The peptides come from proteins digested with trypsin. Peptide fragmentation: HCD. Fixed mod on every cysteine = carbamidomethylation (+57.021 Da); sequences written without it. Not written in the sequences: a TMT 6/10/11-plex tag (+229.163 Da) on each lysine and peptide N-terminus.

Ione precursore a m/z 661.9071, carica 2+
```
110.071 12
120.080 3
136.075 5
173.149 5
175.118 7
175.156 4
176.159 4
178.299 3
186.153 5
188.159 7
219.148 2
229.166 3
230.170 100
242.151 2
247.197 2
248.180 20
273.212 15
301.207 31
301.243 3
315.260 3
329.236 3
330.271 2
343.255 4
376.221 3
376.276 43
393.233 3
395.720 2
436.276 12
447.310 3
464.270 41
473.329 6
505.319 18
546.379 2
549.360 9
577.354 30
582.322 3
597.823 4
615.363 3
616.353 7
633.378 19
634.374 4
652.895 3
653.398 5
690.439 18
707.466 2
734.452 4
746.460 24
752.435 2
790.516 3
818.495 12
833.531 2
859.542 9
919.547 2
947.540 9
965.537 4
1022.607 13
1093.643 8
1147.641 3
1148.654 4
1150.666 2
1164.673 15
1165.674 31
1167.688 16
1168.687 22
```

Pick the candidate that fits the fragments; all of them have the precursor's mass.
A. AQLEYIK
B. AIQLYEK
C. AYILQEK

C, AYILQEK. Matching the b and y ions to the spectrum gives 4 for A, 6 for B and 12 for C.

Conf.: highly likely, 85%
Also possible: AYLLQEK (less likely, 15%)
Ion assignments, taking the likeliest candidate:
- y1+, 376.28
- y2+, 505.32
- y3+, 633.38
- y4+, 746.46
- y5+, 859.54
- y6+, 1022.61
- b1+, 301.21
- b2+, 464.27
- b3+, 577.35
- b4+, 690.44
- b5+, 818.50
- b6+, 947.54
- y3-H2O+, 615.36
- y3-NH3+, 616.35
- a1+, 273.21
- a2+, 436.28
- a3+, 549.36
- a6+, 919.55
- p-NH3++, 653.40
- internal LQ, 242.15
- imm(Y), 136.08
- intact tag, 230.17